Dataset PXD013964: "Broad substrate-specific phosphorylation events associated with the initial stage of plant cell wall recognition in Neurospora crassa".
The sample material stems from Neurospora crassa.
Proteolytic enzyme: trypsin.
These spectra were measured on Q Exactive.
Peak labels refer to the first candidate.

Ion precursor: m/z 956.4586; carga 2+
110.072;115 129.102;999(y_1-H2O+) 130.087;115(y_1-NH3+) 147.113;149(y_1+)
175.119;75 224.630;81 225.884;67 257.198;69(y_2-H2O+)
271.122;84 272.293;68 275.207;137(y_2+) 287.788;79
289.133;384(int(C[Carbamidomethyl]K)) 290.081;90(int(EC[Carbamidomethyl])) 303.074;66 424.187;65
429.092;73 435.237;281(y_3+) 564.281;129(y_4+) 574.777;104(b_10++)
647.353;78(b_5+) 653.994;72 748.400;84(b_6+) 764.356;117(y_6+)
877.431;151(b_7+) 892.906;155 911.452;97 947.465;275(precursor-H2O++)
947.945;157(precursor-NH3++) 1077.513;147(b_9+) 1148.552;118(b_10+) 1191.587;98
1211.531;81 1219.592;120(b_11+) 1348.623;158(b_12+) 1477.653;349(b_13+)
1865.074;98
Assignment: LTRFETEAEAAEEC[Carbamidomethyl]KK
Assignment confidence: 0.99
Modifications: carbamidomethylation on C14
Elemental formula: C80H130N22O30S
Mass error: -0.9 ppm
Explained intensity: 75%
Bonds covered: 10 of 15
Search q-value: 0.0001
Protein: Obg-like ATPase 1 (NCU02044, Q7SF34)
Species: Neurospora crassa
Precursor neutral mass: 1910.903 Da
Stretches of unproven order: L1-E5, A8-E9